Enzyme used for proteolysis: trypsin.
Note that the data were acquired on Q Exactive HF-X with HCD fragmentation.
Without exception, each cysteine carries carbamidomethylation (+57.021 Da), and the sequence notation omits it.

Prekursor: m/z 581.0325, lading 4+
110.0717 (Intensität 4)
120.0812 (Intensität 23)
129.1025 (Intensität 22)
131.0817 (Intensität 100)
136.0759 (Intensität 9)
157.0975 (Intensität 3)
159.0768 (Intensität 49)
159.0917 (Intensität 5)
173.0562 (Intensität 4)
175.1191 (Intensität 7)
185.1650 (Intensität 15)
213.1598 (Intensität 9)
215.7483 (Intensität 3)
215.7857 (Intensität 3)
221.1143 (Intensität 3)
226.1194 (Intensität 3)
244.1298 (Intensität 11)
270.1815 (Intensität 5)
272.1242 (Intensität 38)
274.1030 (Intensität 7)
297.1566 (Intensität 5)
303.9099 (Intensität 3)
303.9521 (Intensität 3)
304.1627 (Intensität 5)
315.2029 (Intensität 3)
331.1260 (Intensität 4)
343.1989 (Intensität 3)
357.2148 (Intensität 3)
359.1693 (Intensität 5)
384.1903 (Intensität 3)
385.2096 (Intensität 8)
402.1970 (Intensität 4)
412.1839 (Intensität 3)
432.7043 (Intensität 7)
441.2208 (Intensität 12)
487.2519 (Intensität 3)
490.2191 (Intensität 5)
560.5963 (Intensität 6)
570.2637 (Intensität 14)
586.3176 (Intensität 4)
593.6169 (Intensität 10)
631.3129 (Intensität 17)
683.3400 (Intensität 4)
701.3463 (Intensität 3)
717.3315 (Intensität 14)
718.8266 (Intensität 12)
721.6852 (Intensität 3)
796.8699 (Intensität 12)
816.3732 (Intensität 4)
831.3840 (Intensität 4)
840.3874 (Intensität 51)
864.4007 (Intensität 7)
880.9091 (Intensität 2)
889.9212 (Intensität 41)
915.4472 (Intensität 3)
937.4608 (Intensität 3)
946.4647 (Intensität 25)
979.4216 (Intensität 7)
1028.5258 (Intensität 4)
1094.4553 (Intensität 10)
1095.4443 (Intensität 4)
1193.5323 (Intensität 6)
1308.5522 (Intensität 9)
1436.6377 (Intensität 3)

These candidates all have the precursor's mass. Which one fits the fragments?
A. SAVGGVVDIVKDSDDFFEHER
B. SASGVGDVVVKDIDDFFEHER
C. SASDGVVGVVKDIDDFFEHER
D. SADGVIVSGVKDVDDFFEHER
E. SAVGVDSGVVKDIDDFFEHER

D - SADGVIVSGVKDVDDFFEHER. Series b and y, matched ions: 14 for A, 15 for B, 14 for C, 28 for D and 14 for E.

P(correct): 99%
Matched peaks: y1 at 175.1191, y2 at 304.1627, y3 at 441.2208, y3 2+ at 221.1143, y4 at 570.2637, y5 at 717.3315, y5 2+ at 359.1693, y6 at 864.4007, y6 2+ at 432.7043, y7 at 979.4216, y7 2+ at 490.2191, y8 at 1094.4553, y9 at 1193.5323, y10 at 1308.5522, y11 at 1436.6377, y11 2+ at 718.8266, y13 2+ at 796.8699, y14 2+ at 840.3874, y14 3+ at 560.5963, y15 2+ at 889.9212, y15 3+ at 593.6169, y16 2+ at 946.4647, y16 3+ at 631.3129, y18 3+ at 683.3400, y19 3+ at 721.6852, b2 at 159.0768, b3 at 274.1030, b4 at 331.1260, y14-H2O 2+ at 831.3840, y15-H2O 2+ at 880.9091, y16-H2O 2+ at 937.4608, b5-H2O at 412.1839, a2 at 131.0817, int(GV-CO) at 129.1025, int(GV) at 157.0975, int(DG) at 173.0562, int(VI-CO) at 185.1650, int(VI) at 213.1598, int(KD) at 244.1298, int(GVI) at 270.1815, int(DGV) at 272.1242, int(VKD) at 343.1989, int(IVSG) at 357.2148, int(DGVI) at 385.2096, immonium H at 110.0717, immonium F at 120.0812